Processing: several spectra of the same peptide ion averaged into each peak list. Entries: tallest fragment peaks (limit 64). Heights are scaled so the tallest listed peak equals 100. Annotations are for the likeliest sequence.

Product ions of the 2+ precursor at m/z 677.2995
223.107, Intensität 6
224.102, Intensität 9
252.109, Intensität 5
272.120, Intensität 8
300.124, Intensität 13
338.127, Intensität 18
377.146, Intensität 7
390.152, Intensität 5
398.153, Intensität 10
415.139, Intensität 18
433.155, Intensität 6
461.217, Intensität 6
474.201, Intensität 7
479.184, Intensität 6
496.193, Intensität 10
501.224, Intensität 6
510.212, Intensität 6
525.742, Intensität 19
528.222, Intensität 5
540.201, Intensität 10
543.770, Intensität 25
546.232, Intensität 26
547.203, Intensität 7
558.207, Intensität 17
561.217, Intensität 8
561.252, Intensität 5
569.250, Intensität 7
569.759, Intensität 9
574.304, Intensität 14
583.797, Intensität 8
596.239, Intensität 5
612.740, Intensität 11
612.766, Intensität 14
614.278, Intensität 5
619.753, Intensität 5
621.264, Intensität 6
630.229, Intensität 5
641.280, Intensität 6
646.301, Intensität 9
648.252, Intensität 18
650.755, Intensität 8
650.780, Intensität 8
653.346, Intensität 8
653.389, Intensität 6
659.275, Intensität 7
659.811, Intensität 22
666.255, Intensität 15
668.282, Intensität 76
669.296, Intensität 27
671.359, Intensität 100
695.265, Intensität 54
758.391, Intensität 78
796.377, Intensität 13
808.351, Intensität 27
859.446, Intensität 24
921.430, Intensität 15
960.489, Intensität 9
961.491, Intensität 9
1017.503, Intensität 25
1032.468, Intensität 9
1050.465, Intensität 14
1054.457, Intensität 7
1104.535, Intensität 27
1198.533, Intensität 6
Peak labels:
ion	m/z
y3	300.124
y5	558.207
y6	695.265
y7	808.351
y8	921.430
y8^2+	461.217
y9	1050.465
y9^2+	525.742
y10^2+	569.250
y11^2+	612.766
b4	433.155
b5	546.232
b7	796.377
b9	1054.457
b11	1198.533
y5-H2O	540.201
y9-H2O	1032.468
b4-H2O	415.139
b5-H2O	528.222
p-H2O^2+	668.282
y10^2+ iso1	569.759
Interpretation: ESSEIIHEESGH
P(correct): 0.99
Other contenders: -
Chemical formula: C55H84N16O24 | Bonds covered: 9 of 11 | Residues whose order the peaks leave open: S10-G11

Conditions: organism=Zea mays. Fragmentation type: CID.